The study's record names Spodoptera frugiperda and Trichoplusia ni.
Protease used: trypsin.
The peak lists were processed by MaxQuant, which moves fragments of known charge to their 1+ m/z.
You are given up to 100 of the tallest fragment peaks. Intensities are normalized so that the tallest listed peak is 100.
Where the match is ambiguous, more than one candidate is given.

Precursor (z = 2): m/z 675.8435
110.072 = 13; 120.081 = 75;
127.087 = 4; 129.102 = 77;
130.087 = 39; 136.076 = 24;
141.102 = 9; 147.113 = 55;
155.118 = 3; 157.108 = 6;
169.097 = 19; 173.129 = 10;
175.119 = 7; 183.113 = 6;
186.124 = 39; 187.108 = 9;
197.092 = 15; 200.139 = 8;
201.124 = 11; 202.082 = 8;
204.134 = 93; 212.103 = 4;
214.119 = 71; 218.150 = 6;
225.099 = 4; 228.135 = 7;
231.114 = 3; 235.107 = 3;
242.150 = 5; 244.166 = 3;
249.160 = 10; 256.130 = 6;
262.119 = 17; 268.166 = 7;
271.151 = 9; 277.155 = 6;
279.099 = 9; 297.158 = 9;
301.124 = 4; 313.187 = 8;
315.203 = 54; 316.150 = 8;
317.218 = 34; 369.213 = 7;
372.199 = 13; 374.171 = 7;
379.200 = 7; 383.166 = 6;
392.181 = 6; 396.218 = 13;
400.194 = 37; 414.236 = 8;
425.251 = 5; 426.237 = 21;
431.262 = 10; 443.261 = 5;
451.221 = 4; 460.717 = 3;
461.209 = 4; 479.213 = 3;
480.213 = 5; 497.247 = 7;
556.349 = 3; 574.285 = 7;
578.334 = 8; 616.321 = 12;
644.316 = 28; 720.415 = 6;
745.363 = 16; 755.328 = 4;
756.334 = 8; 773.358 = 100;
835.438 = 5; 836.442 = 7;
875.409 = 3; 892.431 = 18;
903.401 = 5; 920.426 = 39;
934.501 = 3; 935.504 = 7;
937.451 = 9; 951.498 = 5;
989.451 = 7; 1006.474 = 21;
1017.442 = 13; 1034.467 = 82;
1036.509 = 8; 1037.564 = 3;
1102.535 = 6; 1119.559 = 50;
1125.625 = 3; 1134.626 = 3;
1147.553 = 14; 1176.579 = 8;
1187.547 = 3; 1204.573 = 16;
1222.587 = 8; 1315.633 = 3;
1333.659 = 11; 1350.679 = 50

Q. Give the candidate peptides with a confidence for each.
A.
1. RNEPFEFNLGK (prob. 99%)

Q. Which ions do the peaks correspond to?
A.
- 147.113: y1 +K
- 204.134: y2 +G
- 317.218: y3 +L
- 431.262: y4 +N
- 578.334: y5 +F
- 951.498: y8 +PFE
- 271.151: b2 +RN
- 400.194: b3 +E
- 497.247: b4 +P
- 644.316: b5 +F
- 773.358: b6 +E
- 920.426: b7 +F
- 460.717: b7²⁺
- 1034.467: b8 +N
- 1147.553: b9 +L
- 574.285: b9²⁺
- 1204.573: b10 +G
- 129.102: y1-H2O
- 130.087: y1-NH3
- 186.124: y2-H2O
- 187.108: y2-NH3
- 414.236: y4-NH3
- 1176.579: y10-H2O
- 383.166: b3-NH3
- 756.334: b6-NH3
- 903.401: b7-NH3
- 1017.442: b8-NH3
- 1187.547: b10-NH3
- 372.199: a3
- 616.321: a5
- 745.363: a6
- 892.431: a7
- 1006.474: a8
- 1119.559: a9
- 1350.679: precursor
- 200.139: internal NL-CO
- 228.135: internal NL
- 262.119: internal FN
- 374.171: internal EPF
- 120.081: Imm-F

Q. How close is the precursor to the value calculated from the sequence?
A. The calculated m/z comes out at 675.8437, for an error of -0.3 ppm.

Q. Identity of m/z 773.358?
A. m/z 773.358 is labelled b6, which refers to the first 6 residues (RNEPFE), charge 1+.

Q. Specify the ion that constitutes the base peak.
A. The peak at m/z 773.358 is the ion b6, which here means the first 6 residues (RNEPFE), charge 1+.